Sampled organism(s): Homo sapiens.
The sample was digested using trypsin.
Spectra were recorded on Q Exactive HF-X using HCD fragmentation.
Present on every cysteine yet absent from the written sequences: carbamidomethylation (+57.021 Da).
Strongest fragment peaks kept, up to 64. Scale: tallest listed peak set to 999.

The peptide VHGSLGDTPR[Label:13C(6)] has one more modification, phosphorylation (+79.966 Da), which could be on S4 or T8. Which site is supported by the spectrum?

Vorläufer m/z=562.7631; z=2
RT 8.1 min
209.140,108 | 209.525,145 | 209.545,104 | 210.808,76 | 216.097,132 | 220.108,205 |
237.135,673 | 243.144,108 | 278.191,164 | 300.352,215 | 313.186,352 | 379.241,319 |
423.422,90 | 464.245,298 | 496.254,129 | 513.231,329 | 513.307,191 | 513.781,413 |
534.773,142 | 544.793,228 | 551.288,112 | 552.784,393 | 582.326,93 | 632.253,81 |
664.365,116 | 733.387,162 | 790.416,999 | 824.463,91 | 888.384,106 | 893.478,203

The modification is assigned to S4: VHGS[Phospho]LGDTPR[Label:13C(6)]. When tested against y3 at 379.241 and y6 at 664.365, the placement at S4 holds and the placement at T8 does not.

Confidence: confident
Peaks accounted for: y2 +PR[Label:13C(6)] (278.191), y3 +T (379.241), y5 +GD (551.288), y6 +L (664.365), y8 +GS[Phospho] (888.384), y9^2 +H (513.231), b2 +VH (237.135), y7-98 (733.387), y8-98 (790.416), y9-98^2 (464.245), a2 (209.140), precursor-98^2 (513.781)